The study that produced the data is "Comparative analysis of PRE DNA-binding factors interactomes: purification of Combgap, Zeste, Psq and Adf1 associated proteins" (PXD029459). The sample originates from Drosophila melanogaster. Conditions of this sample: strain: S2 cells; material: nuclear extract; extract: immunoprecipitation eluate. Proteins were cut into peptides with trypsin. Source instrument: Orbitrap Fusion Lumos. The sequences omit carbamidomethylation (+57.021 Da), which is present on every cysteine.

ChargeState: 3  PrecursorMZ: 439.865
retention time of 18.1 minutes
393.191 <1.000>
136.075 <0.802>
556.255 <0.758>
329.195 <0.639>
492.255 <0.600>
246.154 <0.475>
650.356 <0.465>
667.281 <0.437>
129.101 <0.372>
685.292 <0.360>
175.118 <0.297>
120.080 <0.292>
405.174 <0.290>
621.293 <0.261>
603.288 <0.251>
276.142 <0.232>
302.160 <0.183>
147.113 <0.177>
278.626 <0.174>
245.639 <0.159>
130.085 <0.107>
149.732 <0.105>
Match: M[Oxidation]KEIDEYM[Oxidation]AR
Probability correct: 0.99
Theoretical neutral mass: 1316.5741 Da
Bonds covered: 7 of 9
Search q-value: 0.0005
From protein: LD07294p (Tap42, Q9VJZ5)
Protein's organism: Drosophila melanogaster
Measured neutral mass: 1316.573 Da
Residues the ladder does not order: M1-K2, I4-D5
Assignments:
175.118	y1
246.154	y2
393.191	y3
556.255	y4
278.626	y4^2+
685.292	y5
276.142	b2
405.174	b3
492.255	y4-CH4SO
621.293	y5-CH4SO
667.281	y5-H2O
136.075	Y immonium